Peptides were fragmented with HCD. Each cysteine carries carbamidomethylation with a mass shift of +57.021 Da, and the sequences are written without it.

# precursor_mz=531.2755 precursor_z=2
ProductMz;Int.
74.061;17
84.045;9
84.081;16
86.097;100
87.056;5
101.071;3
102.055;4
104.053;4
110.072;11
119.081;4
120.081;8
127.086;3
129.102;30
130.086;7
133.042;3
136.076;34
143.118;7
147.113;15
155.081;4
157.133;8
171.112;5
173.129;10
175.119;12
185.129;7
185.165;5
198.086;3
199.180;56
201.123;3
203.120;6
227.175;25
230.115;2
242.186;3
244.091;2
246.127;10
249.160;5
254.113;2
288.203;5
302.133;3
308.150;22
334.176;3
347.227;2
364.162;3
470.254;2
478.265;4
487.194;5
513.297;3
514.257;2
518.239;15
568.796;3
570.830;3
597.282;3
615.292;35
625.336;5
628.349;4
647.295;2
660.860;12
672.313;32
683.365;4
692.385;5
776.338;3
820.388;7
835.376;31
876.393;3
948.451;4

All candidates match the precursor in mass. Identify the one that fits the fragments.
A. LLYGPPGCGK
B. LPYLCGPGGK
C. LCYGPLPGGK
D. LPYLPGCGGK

A = LLYGPPGCGK. b and y ion matches: 9 for A, 2 for B, 2 for C and 2 for D.

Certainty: very strong, 99%
Explained peaks:
* 147.113 = y(1)
* 364.162 = y(3)
* 518.239 = y(5)
* 615.292 = y(6)
* 308.150 = y(6)++
* 672.313 = y(7)
* 835.376 = y(8)
* 948.451 = y(9)
* 227.175 = b(2)
* 129.102 = y(1)-H2O
* 130.086 = y(1)-NH3
* 199.180 = a(2)
* 127.086 = internal GP-CO
* 155.081 = internal GP
* 334.176 = internal LYG
* 84.081 = immonium K-NH3
* 86.097 = immonium L/I
* 133.042 = immonium C(cam)
* 136.076 = immonium Y